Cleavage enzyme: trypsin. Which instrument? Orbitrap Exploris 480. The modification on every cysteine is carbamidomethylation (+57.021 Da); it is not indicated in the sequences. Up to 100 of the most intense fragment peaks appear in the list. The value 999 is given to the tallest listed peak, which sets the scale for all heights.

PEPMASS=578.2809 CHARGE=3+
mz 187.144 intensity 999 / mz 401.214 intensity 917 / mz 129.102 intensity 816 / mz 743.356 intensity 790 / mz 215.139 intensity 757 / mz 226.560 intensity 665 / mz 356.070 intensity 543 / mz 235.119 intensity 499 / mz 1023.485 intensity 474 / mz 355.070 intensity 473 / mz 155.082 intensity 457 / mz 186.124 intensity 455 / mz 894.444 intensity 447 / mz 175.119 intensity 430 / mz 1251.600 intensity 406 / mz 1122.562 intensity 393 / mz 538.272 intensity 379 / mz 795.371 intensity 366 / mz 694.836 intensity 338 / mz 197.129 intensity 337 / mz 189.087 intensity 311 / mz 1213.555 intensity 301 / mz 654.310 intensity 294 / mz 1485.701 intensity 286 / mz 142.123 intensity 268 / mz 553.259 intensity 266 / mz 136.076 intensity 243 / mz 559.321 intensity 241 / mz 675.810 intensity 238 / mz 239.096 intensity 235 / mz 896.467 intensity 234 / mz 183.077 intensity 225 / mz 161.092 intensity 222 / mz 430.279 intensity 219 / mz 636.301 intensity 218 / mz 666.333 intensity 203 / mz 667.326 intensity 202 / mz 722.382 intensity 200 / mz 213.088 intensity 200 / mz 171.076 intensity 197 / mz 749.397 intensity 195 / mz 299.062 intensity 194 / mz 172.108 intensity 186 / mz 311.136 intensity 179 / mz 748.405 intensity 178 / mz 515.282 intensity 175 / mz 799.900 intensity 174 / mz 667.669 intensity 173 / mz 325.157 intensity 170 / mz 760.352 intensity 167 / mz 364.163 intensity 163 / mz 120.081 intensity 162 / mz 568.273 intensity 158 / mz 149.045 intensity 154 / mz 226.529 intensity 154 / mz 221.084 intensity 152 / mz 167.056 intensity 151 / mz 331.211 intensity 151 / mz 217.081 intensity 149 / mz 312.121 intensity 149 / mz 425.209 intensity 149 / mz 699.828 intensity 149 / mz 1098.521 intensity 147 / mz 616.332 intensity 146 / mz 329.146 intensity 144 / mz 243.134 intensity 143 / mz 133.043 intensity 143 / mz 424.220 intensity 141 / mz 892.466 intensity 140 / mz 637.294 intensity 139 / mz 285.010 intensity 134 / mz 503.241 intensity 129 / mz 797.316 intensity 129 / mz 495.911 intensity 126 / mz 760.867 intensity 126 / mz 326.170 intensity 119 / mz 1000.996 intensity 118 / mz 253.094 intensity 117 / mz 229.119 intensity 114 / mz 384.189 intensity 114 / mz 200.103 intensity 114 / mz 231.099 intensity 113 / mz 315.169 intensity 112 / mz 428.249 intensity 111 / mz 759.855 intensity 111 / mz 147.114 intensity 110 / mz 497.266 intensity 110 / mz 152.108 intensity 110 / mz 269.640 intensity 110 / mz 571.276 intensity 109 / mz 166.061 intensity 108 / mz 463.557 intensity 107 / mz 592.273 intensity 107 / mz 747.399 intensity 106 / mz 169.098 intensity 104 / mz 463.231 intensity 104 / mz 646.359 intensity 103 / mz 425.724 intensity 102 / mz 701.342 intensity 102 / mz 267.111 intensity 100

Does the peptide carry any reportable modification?
Modifications to report: none.

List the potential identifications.
ITPAHDFNDYEVGVR
Confidence: 99%
Lower-ranked matches: none found

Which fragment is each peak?
120.081 → Imm-F
136.076 → Imm-Y
175.119 → y1
187.144 → a2
197.129 → b2-H2O
215.139 → b2
331.211 → y3
430.279 → y4
559.321 → y5
675.810 → y11²⁺
722.382 → y6
759.855 → y13²⁺
760.352 → y13²⁺ iso1
1098.521 → y9
1213.555 → y10

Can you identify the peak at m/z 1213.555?
m/z 1213.555 is due to y10, that is, the last 10 residues (DFNDYEVGVR), charge 1+.

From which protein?
valine--tRNA ligase (DAEQUDRAFT_729015, A0A165NZN4, Daedalea quercina), residues 296 to 310; it is shared, with other genes numbering 1.

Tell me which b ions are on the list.
b2.